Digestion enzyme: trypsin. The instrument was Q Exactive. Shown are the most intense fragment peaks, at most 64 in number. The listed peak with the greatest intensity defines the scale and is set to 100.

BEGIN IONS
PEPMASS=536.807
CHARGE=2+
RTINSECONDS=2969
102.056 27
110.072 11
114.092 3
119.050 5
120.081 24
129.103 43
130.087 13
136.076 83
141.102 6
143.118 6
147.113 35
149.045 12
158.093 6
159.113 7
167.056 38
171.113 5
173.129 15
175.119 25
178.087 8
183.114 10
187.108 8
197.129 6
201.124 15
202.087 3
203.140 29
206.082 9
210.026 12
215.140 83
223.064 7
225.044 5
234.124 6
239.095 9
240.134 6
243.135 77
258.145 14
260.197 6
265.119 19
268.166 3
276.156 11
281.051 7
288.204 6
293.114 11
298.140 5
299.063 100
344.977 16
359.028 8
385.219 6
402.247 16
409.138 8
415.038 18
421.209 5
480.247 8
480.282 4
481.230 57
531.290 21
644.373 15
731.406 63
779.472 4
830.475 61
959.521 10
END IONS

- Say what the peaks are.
  102.06,E immonium
158.09,y1-NH3
175.12,y1
215.14,a2
243.14,b2
288.20,y2
385.22,y3-NH3
402.25,y3
531.29,y4
644.37,y5
731.41,y6
830.48,y7
959.52,y8

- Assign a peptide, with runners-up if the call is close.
  1) LEVSIENLR, 99%

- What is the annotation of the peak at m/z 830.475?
  The peak at m/z 830.475 is y7: the last 7 residues (VSIENLR), charge 1+.

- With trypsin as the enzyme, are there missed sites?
  There are none.